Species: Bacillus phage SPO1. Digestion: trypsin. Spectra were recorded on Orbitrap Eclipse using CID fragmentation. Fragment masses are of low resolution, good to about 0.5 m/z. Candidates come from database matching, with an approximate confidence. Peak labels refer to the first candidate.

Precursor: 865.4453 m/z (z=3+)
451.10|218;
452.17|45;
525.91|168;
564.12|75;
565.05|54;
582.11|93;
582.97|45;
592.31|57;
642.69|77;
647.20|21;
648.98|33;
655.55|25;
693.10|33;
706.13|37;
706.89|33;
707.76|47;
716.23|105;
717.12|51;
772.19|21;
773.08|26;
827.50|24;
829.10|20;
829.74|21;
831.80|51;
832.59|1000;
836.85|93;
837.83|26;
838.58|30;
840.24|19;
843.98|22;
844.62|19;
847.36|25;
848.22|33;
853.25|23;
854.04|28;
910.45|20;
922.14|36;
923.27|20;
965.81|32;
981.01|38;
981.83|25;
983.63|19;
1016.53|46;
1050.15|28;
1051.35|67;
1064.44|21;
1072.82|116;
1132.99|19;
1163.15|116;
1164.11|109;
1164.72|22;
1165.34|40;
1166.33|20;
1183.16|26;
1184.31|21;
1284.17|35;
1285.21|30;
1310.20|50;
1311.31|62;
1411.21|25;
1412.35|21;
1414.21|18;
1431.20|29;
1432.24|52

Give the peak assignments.
451.10 y1, 525.91 b7++ or y6-H2O++, 1072.82 b16++, 1163.15 b8, 716.23 y9++, 836.85 b12++, 582.11 b8++, 642.69 y8++, 564.12 y2, 1051.35 y6-H2O, 452.17 y1 M+1, 706.13 b10++, 922.14 y5, 648.98 b3, 693.10 y3, 923.27 y5 M+1

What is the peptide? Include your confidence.
[+304.2071]-TNESSNLIFTNM[+15.9949]NDELK[+304.2071], probability 0.99